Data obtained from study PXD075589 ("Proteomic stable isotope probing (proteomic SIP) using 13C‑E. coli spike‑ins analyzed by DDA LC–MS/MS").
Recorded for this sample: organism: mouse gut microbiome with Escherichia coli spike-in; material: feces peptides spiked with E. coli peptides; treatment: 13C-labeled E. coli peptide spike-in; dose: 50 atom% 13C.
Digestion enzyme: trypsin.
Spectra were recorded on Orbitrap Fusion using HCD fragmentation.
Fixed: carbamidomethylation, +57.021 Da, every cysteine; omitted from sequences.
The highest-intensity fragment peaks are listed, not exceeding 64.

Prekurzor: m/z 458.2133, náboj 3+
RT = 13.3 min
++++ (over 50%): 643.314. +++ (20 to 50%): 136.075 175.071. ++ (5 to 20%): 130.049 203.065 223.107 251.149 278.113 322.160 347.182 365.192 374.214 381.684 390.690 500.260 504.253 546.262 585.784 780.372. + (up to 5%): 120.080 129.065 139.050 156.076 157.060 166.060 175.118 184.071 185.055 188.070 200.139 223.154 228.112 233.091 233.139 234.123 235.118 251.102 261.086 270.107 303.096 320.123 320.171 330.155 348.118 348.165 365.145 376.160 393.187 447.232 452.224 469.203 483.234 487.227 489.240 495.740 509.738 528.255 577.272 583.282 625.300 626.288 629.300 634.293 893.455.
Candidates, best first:
- DSYNLHPGDAQR (confidence 0.99)
Elemental formula: C57H85N19O21
Share of listed intensity explained: 81%
Bonds covered: 10 of 11
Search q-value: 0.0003
Residues the ladder does not order: A10-Q11
Peaks accounted for: 175.118: y1; 374.214: y3; 489.240: y4; 546.262: y5; 643.314: y6; 322.160: y6^2+; 780.372: y7; 390.690: y7^2+; 893.455: y8; 447.232: y8^2+; 504.253: y9^2+; 585.784: y10^2+; 629.300: y11^2+; 203.065: b2; 528.255: y5-18; 625.300: y6-18; 626.288: y6-17; 381.684: y7-18^2+; 495.740: y9-17^2+; 577.272: y10-17^2+; 185.055: b2-18; 348.118: b3-18; 175.071: a2; 223.107: internal-SY-28; 223.154: internal-LH-28; 233.091: internal-SY-18; 235.118: internal-HP; 251.102: internal-SY; 251.149: internal-LH; 270.107: internal-PGD; 278.113: internal-YN; 365.145: internal-SYN; 365.192: internal-NLH; 469.203: internal-PGDAQ; 136.075: imm(Y)